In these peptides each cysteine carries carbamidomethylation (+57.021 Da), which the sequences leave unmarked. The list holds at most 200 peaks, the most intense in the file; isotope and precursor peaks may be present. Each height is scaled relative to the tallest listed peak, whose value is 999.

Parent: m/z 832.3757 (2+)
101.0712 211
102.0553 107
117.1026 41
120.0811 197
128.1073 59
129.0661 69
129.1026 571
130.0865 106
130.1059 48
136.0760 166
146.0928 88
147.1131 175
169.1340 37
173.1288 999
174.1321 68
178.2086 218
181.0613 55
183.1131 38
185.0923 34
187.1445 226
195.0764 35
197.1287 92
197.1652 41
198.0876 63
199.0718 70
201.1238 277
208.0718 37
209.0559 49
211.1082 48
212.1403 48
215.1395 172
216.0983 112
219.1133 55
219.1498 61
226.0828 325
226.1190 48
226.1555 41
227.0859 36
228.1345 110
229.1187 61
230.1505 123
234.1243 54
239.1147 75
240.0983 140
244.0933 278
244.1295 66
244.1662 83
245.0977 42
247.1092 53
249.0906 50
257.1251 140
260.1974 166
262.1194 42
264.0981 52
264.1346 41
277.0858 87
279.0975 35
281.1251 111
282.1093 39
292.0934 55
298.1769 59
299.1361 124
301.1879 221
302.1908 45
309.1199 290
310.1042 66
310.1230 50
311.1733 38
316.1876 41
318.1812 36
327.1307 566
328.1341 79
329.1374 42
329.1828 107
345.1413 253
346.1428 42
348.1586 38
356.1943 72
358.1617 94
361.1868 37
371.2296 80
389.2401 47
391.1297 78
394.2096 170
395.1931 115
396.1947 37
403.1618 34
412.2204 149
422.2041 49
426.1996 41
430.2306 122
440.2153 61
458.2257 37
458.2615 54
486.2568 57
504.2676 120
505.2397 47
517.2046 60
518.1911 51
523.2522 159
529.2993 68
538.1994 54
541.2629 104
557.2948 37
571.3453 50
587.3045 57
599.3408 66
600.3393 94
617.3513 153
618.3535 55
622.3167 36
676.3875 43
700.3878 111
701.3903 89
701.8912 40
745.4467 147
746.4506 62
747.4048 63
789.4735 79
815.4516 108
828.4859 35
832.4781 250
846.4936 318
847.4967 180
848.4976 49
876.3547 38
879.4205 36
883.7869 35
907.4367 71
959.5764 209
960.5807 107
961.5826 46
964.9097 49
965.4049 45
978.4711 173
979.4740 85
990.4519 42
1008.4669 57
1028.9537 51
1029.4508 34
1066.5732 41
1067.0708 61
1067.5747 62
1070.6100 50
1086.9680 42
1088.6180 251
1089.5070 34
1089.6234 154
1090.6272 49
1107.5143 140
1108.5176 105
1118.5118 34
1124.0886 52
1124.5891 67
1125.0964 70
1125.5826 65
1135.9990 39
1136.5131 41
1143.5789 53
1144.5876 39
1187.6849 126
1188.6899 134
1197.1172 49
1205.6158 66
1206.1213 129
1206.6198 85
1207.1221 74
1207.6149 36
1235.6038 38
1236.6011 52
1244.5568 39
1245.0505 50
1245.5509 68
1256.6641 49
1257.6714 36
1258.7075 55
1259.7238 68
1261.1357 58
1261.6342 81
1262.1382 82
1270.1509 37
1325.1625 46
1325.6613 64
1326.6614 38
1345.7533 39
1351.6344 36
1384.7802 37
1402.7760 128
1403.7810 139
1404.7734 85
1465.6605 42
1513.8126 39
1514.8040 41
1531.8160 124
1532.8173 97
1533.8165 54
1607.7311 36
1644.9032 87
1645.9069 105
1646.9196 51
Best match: not identified
Neutral mass: 1662.737 Da

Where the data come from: The sample was obtained from Borreliella burgdorferi. Recorded for this sample: run type: fraction series; strain: B31-5A4; extract: total proteome, high pH reversed-phase fractionation; fraction: fraction 14.